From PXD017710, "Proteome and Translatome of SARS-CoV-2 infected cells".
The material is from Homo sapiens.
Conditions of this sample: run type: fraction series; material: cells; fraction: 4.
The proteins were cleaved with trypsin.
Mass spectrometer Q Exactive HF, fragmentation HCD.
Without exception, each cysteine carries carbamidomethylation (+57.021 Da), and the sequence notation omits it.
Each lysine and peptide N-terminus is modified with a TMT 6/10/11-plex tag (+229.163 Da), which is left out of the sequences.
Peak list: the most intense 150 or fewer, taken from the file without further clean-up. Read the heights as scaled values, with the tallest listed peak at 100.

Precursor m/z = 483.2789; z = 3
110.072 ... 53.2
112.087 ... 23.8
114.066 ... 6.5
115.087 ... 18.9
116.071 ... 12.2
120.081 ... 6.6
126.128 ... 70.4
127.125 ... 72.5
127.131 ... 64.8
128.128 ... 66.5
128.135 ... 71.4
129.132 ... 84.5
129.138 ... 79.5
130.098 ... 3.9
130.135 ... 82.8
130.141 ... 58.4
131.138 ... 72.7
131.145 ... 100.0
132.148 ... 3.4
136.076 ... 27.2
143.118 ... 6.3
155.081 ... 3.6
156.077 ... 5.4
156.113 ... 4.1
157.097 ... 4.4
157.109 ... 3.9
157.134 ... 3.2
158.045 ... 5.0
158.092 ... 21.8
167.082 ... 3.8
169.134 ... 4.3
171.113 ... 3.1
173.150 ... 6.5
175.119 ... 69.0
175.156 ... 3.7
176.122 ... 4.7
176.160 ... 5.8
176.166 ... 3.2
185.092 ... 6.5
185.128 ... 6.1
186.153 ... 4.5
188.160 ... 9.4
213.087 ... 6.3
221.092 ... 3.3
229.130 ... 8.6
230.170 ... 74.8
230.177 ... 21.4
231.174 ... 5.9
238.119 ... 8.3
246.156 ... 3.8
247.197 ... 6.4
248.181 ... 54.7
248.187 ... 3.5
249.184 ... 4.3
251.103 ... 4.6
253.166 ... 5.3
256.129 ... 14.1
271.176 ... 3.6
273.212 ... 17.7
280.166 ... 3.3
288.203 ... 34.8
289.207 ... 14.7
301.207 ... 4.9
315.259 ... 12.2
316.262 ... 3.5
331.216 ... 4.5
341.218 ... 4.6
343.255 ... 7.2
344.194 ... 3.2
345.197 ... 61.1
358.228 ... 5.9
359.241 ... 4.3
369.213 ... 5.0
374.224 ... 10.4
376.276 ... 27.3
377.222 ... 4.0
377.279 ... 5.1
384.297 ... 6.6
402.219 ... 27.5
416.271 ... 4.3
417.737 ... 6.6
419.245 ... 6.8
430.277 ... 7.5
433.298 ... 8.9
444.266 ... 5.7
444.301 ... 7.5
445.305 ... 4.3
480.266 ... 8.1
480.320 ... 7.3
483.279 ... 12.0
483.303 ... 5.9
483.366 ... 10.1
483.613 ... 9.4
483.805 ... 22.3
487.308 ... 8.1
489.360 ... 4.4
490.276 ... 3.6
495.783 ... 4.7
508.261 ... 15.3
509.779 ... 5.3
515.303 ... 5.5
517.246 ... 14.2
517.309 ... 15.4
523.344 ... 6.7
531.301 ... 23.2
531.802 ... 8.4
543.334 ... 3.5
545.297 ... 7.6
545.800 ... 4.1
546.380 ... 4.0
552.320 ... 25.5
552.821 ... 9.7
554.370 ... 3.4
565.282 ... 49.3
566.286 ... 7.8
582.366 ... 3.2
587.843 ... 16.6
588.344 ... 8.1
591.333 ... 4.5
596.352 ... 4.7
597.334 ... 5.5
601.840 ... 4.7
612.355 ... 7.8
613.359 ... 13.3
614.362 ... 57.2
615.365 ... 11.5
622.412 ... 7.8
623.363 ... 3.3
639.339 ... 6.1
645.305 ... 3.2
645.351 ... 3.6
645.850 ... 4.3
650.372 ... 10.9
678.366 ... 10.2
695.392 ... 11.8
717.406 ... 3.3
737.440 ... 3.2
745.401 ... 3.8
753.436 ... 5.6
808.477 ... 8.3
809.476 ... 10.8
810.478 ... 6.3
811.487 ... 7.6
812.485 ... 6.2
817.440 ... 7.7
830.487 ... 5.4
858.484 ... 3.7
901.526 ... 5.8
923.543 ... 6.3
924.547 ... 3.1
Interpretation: DYGLRPSALAR
Probability: 0.99
Calculated mass: 1446.8146 Da | Precursor error: +0.2 ppm | Share of listed intensity explained: 64% | Backbone bonds with an ion: 10 of 10
Peak assignments: 131.145 [reporter ion]; 129.132 [reporter ion]; 130.135 [reporter ion]; 129.138 [reporter ion]; 230.170 [whole tag]; 131.138 [reporter ion]; 127.125 [reporter ion]; 128.135 [reporter ion]; 126.128 [reporter ion]; 175.119 [y1]; 128.128 [reporter ion]; 127.131 [reporter ion]; 345.197 [b1]; 130.141 [reporter ion]; 614.362 [y6]; 565.282 [b3]; 136.076 [immonium Y]; 552.320 [y10++]; 112.087 [immonium R-NH3]; 158.092 [y1-NH3]; 517.309 [y5]; 508.261 [b2]; 256.129 [int PSA]; 483.279 [prec+++]; 615.365 [y6 M+1]; 650.372 [a4]; 678.366 [b4]; 552.821 [y10++ M+1]; 483.613 [prec+++ M+1]; 229.130 [y2-NH3]; 238.119 [int PSA-H2O]; 480.266 [a2]; 566.286 [b3 M+1]; 817.440 [b5-NH3]; 545.297 [b8++]; 430.277 [y4]; 417.737 [b5++]; 923.543 [y9-NH3]; 231.174 [whole tag M+1]; 753.436 [y7-NH3]; 597.334 [y6-NH3]; 509.779 [b7++]; 369.213 [int PSAL]; 601.840 [b9++]; 596.352 [y6-H2O]; 176.122 [y1 M+1]; 359.241 [y3]; 545.800 [b8++ M+1]; 377.222 [y7-NH3++]; 157.109 [y1-H2O]; 246.156 [y2]; 490.276 [int YGLR]; 132.148 [reporter ion M+1]; 924.547 [y9-NH3 M+1]